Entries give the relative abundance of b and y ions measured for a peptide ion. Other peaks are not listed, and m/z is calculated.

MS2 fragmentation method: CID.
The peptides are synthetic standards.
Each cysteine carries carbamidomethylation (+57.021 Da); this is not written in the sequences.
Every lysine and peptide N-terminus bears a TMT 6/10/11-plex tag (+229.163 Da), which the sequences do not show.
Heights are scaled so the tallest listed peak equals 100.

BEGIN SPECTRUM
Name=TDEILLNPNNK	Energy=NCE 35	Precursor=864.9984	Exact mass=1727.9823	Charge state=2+
m/z	Int.	Ion
331.218	4	b1
376.276	14	y1
446.245	40	b2
490.319	23	y2
575.287	36	b3
604.362	5	y3
642.380	1	y9++
688.371	37	b4
699.893	2	y10++
701.414	100	y4
801.456	66	b5
815.457	68	y5
914.540	52	b6
928.541	34	y6
1028.583	65	b7
1041.625	26	y7
1125.635	3	b8
1154.709	16	y8
1239.678	11	b9
1283.752	20	y9
1353.721	6	b10
1398.779	5	y10
END SPECTRUM

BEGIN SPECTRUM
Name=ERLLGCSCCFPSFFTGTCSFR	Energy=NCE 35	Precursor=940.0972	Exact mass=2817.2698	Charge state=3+
m/z	Int.	Ion
314.703	2	b3++
359.213	5	b1
371.245	2	b4++
399.755	1	b5++
409.219	2	y3
479.771	3	b6++
488.221	2	y8++
523.287	2	b7++
569.250	6	y4
603.302	8	b8++
628.398	5	b3
653.798	13	y11++
670.298	12	y5
683.317	54	b9++
727.319	23	y6
741.482	7	b4
756.852	71	b10++
798.503	1	b5
805.378	10	b11++
807.347	1	y13++
828.367	28	y7
848.894	27	b12++
887.363	31	y14++
922.428	29	b13++
958.534	3	b6
975.435	25	y8
995.962	21	b14++
1010.894	3	y16++
1039.405	3	y17++
1045.566	5	b7
1046.486	13	b15++
1074.997	4	b16++
1095.947	3	y18++
1122.504	20	y9
1125.521	12	b17++
1205.597	7	b8
1209.536	21	y10
1230.539	5	y20++
1249.052	4	b19++
1306.589	100	y11
1322.586	10	b20++
1365.627	3	b9
1453.657	7	y12
1512.696	15	b10
1613.688	3	y13
1860.750	1	y15
END SPECTRUM

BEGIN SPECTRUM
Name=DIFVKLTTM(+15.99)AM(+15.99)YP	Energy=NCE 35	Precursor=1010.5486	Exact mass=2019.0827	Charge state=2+
m/z	Int.	Ion
345.197	7	b1
426.169	1	y3
458.281	3	b2
587.884	2	b6++
605.350	5	b3
638.407	4	b7++
644.242	1	y5
688.931	3	b8++
704.418	5	b4
708.377	1	y10++
745.290	1	y6
762.449	12	b9++
781.912	3	y11++
797.968	18	b10++
838.454	10	y12++
846.337	21	y7
871.485	61	b11++
953.017	100	b12++
959.421	4	y8
1061.676	6	b5
1174.760	4	b6
1275.808	5	b7
1316.679	2	y9
1376.855	2	b8
1523.891	1	b9
1594.928	1	b10
1675.900	1	y12
END SPECTRUM

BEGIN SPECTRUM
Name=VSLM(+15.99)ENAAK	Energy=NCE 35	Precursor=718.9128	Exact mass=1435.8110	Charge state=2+
m/z	Int.	Ion
316.700	1	y4++
329.239	19	b1
376.276	73	y1
381.221	1	y5++
416.271	13	b2
447.313	18	y2
454.739	1	y6++
511.281	6	y7++
518.350	28	y3
529.355	21	b3
554.797	100	y8++
632.393	31	y4
676.390	25	b4
761.435	14	y5
805.433	17	b5
908.471	10	y6
919.476	7	b6
990.513	11	b7
1021.555	6	y7
1061.550	39	b8
1108.587	25	y8
END SPECTRUM